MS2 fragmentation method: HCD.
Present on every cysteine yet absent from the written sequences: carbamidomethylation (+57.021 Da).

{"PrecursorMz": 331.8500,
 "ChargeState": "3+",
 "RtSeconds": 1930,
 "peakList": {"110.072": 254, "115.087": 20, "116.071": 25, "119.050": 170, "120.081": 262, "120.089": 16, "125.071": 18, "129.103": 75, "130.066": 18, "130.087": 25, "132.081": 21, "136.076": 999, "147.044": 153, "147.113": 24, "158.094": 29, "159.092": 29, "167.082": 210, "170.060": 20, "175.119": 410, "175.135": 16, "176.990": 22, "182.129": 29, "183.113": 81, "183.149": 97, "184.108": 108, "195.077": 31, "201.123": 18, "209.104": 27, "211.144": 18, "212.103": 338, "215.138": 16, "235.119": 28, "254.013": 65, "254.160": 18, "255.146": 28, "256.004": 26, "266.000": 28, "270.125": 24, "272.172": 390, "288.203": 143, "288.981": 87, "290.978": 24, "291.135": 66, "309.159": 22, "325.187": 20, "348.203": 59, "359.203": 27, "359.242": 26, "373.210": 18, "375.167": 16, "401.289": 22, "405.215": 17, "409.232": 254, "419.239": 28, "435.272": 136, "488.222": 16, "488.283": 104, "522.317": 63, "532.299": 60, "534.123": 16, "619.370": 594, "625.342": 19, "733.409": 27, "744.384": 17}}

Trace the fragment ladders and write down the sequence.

Converting the precursor at m/z 331.8500 (3+) to neutral mass gives 992.528 Da.

Stepping through the y ions from the C-terminus, beginning from water plus a proton (19.018):
y1 175.119: +156.101 = R
y2 272.172: +97.053 = P
y3 409.232: +137.060 = H
y4 522.317: +113.085 = L/I
y5 619.370: +97.053 = P
y6 733.409: +114.039 = N
MH+ - last y ion: 260.13 = maybe L/I + M(+15.99), or P + Y; order not shown

These singly charged ions give only part of the sequence: [gap 260.13]NPLHPR. L = Leu or Ile.

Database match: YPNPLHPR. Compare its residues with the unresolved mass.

YP weighs 260.116, for the gap of 260.13.
The whole peptide comes to 992.519 Da, against 992.528 measured.

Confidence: 0.90
Explained peaks: Y immonium 136.08; y5+ 619.37; y1+ 175.12; y2+ 272.17; int. PN 212.10; H immonium 110.07; y3+ 409.23; int. PN-CO 184.11; int. PL-CO 183.15; y4+ 522.32; int. PLH 348.20; y1-NH3+ 158.09; int. HP 235.12; y2-NH3+ 255.15; y6+ 733.41; int. PNP 309.16; int. NPL 325.19; y2-H2O+ 254.16; int. PL 211.14; b3+ 375.17